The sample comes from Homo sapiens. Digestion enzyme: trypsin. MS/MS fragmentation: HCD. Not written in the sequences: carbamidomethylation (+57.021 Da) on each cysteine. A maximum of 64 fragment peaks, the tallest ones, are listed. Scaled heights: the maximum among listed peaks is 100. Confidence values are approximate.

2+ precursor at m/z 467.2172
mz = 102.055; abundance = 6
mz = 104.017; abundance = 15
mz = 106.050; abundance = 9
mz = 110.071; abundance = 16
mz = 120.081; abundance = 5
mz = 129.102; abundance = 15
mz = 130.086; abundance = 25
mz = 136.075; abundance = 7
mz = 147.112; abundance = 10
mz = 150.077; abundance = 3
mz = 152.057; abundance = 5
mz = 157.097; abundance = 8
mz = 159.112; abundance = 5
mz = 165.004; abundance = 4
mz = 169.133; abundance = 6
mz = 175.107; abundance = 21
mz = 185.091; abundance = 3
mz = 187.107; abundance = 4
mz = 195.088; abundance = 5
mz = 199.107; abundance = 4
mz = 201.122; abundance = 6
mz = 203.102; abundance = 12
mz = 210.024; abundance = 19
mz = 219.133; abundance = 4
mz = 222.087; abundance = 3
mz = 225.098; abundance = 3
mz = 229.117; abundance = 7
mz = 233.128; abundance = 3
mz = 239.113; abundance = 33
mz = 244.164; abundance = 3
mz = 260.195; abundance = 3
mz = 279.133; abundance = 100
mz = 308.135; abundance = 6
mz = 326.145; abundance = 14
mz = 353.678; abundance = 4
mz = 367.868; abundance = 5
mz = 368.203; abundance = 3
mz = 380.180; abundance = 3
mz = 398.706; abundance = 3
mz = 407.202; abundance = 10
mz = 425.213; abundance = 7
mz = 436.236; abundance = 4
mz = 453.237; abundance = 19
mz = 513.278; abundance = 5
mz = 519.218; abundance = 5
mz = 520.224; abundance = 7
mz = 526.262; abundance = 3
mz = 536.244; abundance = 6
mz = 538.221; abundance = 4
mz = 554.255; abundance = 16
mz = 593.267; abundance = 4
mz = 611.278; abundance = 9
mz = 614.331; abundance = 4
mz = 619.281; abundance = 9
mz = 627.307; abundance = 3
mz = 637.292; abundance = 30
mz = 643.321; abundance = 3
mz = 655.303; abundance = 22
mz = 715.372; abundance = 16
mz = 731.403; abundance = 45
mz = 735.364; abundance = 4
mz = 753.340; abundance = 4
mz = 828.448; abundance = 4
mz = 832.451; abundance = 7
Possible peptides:
1. THSVETPY (confidence 98%)
PTMs: none; Calculated mass: 932.4240 Da; Error: -4.4 ppm; Matched intensity: 47%; Bond coverage: 5 of 7; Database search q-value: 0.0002; Organism: Homo sapiens; Precursor neutral mass: 932.420 Da; Order not shown by the fragments: T1-H2, P7-Y8
What each peak is: imm. E = 102.06; imm. H = 110.07; imm. Y = 136.08; internal SV-CO = 159.11; internal SV = 187.11; internal TP = 199.11; internal VE-CO = 201.12; internal HS = 225.10; internal VE = 229.12; b2 = 239.11; y2 = 279.13; b3-H2O = 308.14; b3 = 326.15; y3 = 380.18; b4-H2O = 407.20; b4 = 425.21; a5 = 526.26; b5-H2O = 536.24; b5 = 554.26; a6 = 627.31; b6-H2O = 637.29; b6 = 655.30